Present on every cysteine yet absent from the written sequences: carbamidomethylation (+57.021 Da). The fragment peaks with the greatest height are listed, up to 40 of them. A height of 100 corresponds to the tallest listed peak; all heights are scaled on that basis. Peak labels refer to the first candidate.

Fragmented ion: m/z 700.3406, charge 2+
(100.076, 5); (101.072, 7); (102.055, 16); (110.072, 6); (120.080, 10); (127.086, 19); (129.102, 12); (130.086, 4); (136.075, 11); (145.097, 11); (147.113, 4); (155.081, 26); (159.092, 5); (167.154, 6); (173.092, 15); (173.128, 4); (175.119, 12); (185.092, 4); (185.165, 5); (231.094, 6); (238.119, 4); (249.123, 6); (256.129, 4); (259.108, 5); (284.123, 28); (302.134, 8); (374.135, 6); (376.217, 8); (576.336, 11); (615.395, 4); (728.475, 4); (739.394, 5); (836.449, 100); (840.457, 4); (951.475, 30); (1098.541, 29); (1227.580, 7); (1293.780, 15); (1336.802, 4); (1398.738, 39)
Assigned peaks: {"y1": 147.113, "y4": 376.217, "y6": 576.336, "y7": 739.394, "y8": 836.449, "y9": 951.475, "y10": 1098.541, "y11": 1227.580, "b2": 173.092, "b3": 302.134, "y1-H2O": 129.102, "y1-NH3": 130.086, "b2-H2O": 155.081, "b3-H2O": 284.123, "a2": 145.097, "immonium E": 102.055, "immonium F": 120.080, "immonium Y": 136.075}
Best candidate: ATEFDPYSLSAAK (near certain, 99%)
Mods: none; Molecular formula: C63H94N14O22; Monoisotopic mass: 1398.6667 Da; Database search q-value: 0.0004; Protein match: NADH-quinone oxidoreductase subunit C/D (nuoC, Q9I0J9); Protein positions: 171-183; Organism: Pseudomonas aeruginosa; Neutral mass: 1398.667 Da; Residues whose order the peaks leave open: A1-T2, S8-L9, S10-A12

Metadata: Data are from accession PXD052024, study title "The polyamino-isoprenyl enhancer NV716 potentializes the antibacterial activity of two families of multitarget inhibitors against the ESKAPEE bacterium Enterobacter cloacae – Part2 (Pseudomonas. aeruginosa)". Origin (species): Pseudomonas aeruginosa BWHPSA046. Conditions of this sample: strain: PAO1; material: total cell lysate; extract: streptavidin enrichment of desthiobiotin-clicked proteins. The peptides come from proteins digested with trypsin. The peptides were measured on Q Exactive Plus. Fragment peaks have been charge-reduced to 1+ wherever their charge could be determined.